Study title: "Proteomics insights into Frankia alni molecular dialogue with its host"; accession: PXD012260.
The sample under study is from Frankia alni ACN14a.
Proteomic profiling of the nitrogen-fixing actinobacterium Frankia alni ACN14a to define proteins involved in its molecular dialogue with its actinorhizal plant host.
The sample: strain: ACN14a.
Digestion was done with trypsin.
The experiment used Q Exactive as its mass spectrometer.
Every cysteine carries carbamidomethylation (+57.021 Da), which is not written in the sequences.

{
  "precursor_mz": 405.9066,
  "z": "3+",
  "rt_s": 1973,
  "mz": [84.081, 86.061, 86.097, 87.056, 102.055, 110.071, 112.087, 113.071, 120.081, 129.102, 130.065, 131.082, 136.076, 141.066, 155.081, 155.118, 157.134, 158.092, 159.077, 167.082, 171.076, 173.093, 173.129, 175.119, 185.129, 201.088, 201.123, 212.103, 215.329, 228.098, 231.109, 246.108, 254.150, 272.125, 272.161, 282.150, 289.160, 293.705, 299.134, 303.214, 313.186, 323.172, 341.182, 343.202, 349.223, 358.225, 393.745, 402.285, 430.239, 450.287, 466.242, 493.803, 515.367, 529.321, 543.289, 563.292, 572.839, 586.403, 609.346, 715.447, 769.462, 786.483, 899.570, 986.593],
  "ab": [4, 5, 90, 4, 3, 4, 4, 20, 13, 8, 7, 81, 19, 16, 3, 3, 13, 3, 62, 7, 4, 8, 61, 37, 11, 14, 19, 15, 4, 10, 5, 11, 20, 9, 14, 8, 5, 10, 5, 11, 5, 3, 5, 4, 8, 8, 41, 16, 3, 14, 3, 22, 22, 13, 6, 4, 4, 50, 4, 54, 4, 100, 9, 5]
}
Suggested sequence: ASASIAEALVKR
Certainty: almost certain
Modifications: none
Molecular formula: C52H94N16O17
Theoretical neutral mass: 1214.6983 Da
Precursor mass error: -0.3 ppm
Intensity explained: 85%
Bonds covered: 11 of 11
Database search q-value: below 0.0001
Peak annotations: 175.12 is y_1 +R, 303.21 is y_2 +K, 402.29 is y_3 +V, 515.37 is y_4 +L, 586.40 is y_5 +A, 293.71 is y_5²⁺, 715.45 is y_6 +E, 358.23 is y_6²⁺, 786.48 is y_7 +A, 393.75 is y_7²⁺, 899.57 is y_8 +I, 450.29 is y_8²⁺, 986.59 is y_9 +S, 493.80 is y_9²⁺, 529.32 is y_10²⁺ +A, 572.84 is y_11²⁺ +S, 159.08 is b_2 +AS, 158.09 is y_1-NH3, 349.22 is y_6-H2O²⁺, 769.46 is y_7-NH3, 141.07 is b_2-H2O, 212.10 is b_3-H2O, 299.13 is b_4-H2O, 131.08 is a_2, 157.13 is internal-IA-CO, 173.09 is internal-AE-CO, 173.13 is internal-SI-CO, 185.13 is internal-IA, 201.09 is internal-AE, 201.12 is internal-SI, 228.10 is internal-SAS-H2O, 246.11 is internal-SAS, 254.15 is internal-ASI-H2O, 272.13 is internal-AEA, 272.16 is internal-ASI, 84.08 is Imm-K-NH3, 86.10 is Imm-L/I, 102.06 is Imm-E, 112.09 is Imm-R-NH3